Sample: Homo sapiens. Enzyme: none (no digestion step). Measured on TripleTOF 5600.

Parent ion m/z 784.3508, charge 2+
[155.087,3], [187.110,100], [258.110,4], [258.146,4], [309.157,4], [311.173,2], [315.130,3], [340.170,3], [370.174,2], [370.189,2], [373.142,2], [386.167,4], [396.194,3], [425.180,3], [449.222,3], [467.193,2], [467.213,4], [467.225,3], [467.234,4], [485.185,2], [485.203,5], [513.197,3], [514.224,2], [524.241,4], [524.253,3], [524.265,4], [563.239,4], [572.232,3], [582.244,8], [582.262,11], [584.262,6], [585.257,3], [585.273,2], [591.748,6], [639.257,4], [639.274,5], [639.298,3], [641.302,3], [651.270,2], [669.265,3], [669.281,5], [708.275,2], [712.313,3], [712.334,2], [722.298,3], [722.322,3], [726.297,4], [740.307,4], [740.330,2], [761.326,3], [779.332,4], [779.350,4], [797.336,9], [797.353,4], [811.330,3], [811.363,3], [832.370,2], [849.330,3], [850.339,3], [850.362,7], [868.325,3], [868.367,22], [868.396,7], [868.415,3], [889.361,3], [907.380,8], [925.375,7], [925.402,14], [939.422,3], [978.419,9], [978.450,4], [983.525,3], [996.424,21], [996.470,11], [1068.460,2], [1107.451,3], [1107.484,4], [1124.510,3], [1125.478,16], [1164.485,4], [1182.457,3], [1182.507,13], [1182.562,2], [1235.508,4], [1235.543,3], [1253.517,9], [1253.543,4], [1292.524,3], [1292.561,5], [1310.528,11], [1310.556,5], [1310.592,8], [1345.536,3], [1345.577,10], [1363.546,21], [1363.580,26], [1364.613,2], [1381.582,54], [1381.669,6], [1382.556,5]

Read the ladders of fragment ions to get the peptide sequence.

Converting the precursor at m/z 784.3508 (2+) to neutral mass gives 1566.687 Da.

From a start of one proton (1.007), the b ions read from the N-terminal end:
b2 155.087: +154.080 = possibly G + P
b4 309.157: +154.070 = possibly G + P
b5 396.194: +87.037 = S
b6 524.241: +128.047 = Q
b7 639.274: +115.033 = D
b8 726.297: +87.023 = S
b9 797.336: +71.039 = A
b10 868.367: +71.031 = A
b11 925.402: +57.035 = G
b12 996.424: +71.022 = A
b13 1125.478: +129.054 = E
b14 1182.507: +57.029 = G
b15 1253.543: +71.036 = A
b16 1310.556: +57.013 = G
b17 1381.582: +71.026 = A
Spacing between the final b ion and MH+ minus water: 168.10 = possibly A + P

These steps get as far as [154.080 Da][154.070 Da]SQDSAAGAEGAGA[168.10 Da], leaving the gaps open.

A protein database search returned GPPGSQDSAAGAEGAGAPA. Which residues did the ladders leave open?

GP accounts for the 154.080 gap (calc. 154.074).
PG accounts for the 154.070 gap (calc. 154.074).
PA accounts for the 168.10 gap (calc. 168.090).
Peptide mass: 1566.691 Da (calculated).

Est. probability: 0.99
Marked peaks: 187.110 y2, 258.146 y3, 155.087 b2, 309.157 b4, 396.194 b5, 524.241 b6, 639.274 b7, 726.297 b8, 797.336 b9, 868.367 b10, 925.402 b11, 996.424 b12, 1125.478 b13, 1182.507 b14, 1253.543 b15, 1310.556 b16, 1381.582 b17, 708.275 b8-H2O, 779.332 b9-H2O, 850.362 b10-H2O, 907.380 b11-H2O, 978.419 b12-H2O, 1107.484 b13-H2O, 1164.485 b14-H2O, 1235.543 b15-H2O, 1292.561 b16-H2O, 1363.580 b17-H2O, 1364.613 b17-NH3, 258.110 internal GAE, 315.130 internal GAEG, 370.174 internal PGSQ, 467.225 internal PPGSQ, 485.203 internal PGSQD, 572.232 internal PGSQDS, 582.244 internal PPGSQD